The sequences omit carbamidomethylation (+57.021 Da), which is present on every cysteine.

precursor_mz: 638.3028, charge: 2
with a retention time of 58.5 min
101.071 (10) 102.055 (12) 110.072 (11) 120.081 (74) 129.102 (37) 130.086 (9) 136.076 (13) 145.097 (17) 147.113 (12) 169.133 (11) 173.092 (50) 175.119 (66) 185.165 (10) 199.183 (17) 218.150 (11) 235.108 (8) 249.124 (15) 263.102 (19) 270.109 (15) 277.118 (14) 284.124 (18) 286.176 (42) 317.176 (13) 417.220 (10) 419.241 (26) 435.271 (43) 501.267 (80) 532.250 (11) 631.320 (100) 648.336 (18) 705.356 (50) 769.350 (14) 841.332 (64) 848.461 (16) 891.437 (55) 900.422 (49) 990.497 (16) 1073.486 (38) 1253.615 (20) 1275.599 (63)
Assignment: FDIPGDPDFPR
Probability: 0.99
Close rivals: none
Chemical formula: C59H82N14O18 | Matched intensity: 36% | Bonds covered: 5 of 10 | Protein: Actin-related protein 2/3 complex subunit 3 (G4VSI1) | Protein positions: 103-113
Peak identities: imm. F (120.08), y1 (175.12), a2 (235.11), b2 (263.10), PGD internal (270.11), y3 (419.24), y5 (631.32), y8 (900.42), parent (1275.60)
Likely also present: TAIVWGFPADAK [z=2] - y1 (147.11), b2 (173.09), y2 (218.15), b3 (286.18), y5 (501.27), y6 (648.34), y7 (705.36), y8 (891.44)

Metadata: organism=Schistosoma mansoni. The sample: material: esophageal fragment; time: adult, 45 days after mouse infection. Proteolysis was carried out with trypsin.